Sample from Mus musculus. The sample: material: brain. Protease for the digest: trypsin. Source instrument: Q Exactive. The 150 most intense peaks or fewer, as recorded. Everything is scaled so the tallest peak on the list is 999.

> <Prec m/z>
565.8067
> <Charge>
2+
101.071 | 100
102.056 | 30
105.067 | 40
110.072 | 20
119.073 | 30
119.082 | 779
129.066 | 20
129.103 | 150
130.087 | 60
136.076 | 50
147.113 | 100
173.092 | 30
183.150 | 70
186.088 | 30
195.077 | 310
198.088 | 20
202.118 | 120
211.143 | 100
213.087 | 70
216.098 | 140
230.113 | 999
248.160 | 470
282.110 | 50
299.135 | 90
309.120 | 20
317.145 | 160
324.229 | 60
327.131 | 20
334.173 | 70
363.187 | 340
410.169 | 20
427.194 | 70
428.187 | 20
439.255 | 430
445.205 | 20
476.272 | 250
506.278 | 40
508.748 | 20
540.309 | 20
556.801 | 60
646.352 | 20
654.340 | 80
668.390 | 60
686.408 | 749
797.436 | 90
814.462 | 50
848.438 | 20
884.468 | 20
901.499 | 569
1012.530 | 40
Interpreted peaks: 147.113: y1 +K, 248.160: y2 +T, 363.187: y3 +N(+0.98), 476.272: y4 +L, 686.408: y6 +PI, 814.462: y7 +Q, 901.499: y8 +S, 230.113: b2 +TQ, 317.145: b3 +S, 445.205: b4 +Q, 129.103: y1-H2O, 130.087: y1-NH3, 797.436: y7-NH3, 884.468: y8-NH3, 1012.530: y9-NH3, 506.278: y9-H2O++, 213.087: b2-NH3, 299.135: b3-H2O, 427.194: b4-H2O, 202.118: a2, 556.801: parent-H2O++, 183.150: int PI-CO, 198.088: int QS-H2O, 211.143: int PI, 216.098: int QS, 324.229: int PIL, 439.255: int PILN(+0.98), 101.071: Imm-Q
Match: TQSQPILN(+0.98)TK
Assignment confidence: almost certain
PTMs: deamidation on N8
Chemical formula: C48H83N13O18
Explained intensity: 76%
Cleavages seen: 7 of 9
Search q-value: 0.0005
Species: Mus musculus
Neutral mass: 1129.599 Da
Order not shown by the fragments: T1-Q2, P5-I6